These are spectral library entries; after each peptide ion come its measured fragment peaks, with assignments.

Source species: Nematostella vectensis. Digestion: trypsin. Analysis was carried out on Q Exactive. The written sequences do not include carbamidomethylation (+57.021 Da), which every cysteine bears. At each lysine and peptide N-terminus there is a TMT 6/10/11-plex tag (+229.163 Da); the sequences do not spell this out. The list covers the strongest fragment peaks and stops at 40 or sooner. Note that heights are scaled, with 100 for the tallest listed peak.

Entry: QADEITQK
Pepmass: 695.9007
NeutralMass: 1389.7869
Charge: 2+
masses: [140.047,173.149,175.118,175.156,188.159,230.169,247.196,330.232,337.182,338.133,355.193,358.227,376.274,401.270,429.264,504.332,522.250,544.291,605.380,645.338,673.333,673.885,718.463,758.423,786.416,829.494,847.505,869.451,887.464,962.532,1015.521,1026.622,1033.569,1161.628,1215.651,1216.642,1232.665,1233.665,1372.779,1387.782]
heights: [38,7,5,11,6,100,5,21,4,4,6,43,32,5,14,18,5,56,34,7,39,8,18,7,26,4,32,4,13,14,10,8,28,10,5,10,6,52,12,5]
label: [null,null,null,null,null,"intact tag",null,"a1",null,null,null,"b1","y1","a2","b2","y2",null,"b3","y3","a4","b4",null,"y4","a5","b5","y5-H2O","y5","b6-H2O","b6","y6","b7",null,"y7",null,null,null,null,null,null,null]
Probability: 99%